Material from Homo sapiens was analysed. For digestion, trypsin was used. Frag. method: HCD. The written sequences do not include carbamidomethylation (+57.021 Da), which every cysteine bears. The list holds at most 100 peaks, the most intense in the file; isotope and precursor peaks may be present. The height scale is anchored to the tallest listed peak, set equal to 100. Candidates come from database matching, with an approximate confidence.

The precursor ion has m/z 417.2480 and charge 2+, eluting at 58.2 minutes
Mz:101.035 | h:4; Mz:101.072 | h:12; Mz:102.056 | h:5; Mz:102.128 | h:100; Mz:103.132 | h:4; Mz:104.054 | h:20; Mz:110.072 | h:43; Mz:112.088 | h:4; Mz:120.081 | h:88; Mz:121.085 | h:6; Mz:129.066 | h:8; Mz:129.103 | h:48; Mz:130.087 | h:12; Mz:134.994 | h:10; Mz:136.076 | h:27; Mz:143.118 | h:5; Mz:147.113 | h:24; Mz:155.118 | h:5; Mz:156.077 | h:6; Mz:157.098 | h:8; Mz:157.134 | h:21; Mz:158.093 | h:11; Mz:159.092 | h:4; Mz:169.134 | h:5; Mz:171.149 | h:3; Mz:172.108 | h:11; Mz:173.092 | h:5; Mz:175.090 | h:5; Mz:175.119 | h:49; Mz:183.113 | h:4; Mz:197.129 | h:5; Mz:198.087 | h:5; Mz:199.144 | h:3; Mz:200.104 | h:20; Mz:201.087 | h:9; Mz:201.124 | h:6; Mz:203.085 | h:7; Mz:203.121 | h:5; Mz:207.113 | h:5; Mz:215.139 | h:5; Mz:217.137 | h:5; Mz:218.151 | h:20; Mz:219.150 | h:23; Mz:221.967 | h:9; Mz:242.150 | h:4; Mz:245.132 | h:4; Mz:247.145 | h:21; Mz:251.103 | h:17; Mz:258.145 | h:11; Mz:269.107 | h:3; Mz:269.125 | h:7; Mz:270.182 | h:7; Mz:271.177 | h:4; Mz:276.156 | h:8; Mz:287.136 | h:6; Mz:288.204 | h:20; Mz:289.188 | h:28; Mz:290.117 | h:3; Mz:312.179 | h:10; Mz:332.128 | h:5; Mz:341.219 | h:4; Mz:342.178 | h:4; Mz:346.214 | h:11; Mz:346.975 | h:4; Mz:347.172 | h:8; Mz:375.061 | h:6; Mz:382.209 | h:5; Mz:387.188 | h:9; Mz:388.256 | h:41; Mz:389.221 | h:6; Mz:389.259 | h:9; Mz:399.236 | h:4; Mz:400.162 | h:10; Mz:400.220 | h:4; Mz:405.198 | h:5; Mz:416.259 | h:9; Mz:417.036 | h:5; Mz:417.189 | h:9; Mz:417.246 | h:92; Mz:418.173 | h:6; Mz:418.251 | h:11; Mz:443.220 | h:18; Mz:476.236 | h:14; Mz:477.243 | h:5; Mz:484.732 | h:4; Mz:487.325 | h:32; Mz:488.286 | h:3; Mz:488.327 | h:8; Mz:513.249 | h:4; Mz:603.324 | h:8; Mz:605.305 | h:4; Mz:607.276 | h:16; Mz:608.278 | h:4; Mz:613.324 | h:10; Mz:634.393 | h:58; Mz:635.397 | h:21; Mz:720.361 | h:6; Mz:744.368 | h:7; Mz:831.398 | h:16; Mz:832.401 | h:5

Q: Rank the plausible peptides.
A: [+43.0058]-GVFVVAAK 99%

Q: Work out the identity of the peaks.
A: 147.113 [y1 +K]; 218.151 [y2 +A]; 289.188 [y3 +A]; 388.256 [y4 +V]; 487.325 [y5 +V]; 634.393 [y6 +F]; 101.035 [b1 +[+43.0058]-G]; 200.104 [b2 +V]; 347.172 [b3 +F]; 129.103 [y1-H2O]; 130.087 [y1-NH3]; 201.124 [y2-NH3]; 271.177 [y3-H2O]; 172.108 [a2]; 417.246 [precursor++]; 242.150 [internal VAA]; 270.182 [internal VVA]; 341.219 [internal VVAA]; 346.214 [internal VFV]; 120.081 [immonium F]; 121.085 [immonium F isotope]; 389.259 [y4 isotope]; 488.327 [y5 isotope]; 635.397 [y6 isotope]

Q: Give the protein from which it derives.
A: 3-ketoacyl-CoA thiolase, mitochondrial (ACAA2, P42765), residues 6 to 13.

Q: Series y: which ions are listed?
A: y1, y2, y3, y4, y5 and y6.

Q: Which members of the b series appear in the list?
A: b1, b2 and b3.